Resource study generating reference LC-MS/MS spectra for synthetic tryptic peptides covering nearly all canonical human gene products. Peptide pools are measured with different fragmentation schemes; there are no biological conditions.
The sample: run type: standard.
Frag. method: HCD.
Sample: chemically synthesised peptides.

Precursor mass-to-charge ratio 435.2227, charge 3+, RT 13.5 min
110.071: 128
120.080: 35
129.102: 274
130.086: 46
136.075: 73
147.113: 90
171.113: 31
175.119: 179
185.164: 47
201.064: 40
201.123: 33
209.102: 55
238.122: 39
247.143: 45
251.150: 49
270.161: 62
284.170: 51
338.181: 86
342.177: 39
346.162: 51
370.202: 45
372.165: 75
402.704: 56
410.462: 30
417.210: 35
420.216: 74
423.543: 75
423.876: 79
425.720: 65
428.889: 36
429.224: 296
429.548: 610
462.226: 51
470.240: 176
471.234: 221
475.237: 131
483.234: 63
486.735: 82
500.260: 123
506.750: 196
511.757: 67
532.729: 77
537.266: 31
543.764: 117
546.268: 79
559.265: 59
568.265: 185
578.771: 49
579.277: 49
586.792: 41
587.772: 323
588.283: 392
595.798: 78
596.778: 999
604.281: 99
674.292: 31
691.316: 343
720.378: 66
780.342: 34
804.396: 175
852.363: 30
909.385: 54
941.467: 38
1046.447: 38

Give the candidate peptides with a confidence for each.
* KYAHLSEHYR [0.99]

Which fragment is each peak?
429.548  precursor-NH3+++
588.283  y9++
691.316  y5+
429.224  precursor-H2O+++
471.234  y7++
506.750  y8++
175.119  y1+
804.396  y6+
475.237  y3+
110.071  imm H
500.260  b4+
604.281  y4+
338.181  y2+
372.165  internal YAH
136.075  imm Y
483.234  b4-NH3+
402.704  y6++
209.102  internal AH
346.162  y5++
462.226  y7-H2O++
579.277  y9-H2O++
251.150  internal HL
238.122  y3++
342.177  b6-NH3++
941.467  y7+
201.123  internal LS
674.292  y5-NH3+

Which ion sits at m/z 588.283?
m/z 588.283 is y9++: the last 9 residues (YAHLSEHYR), charge 2+.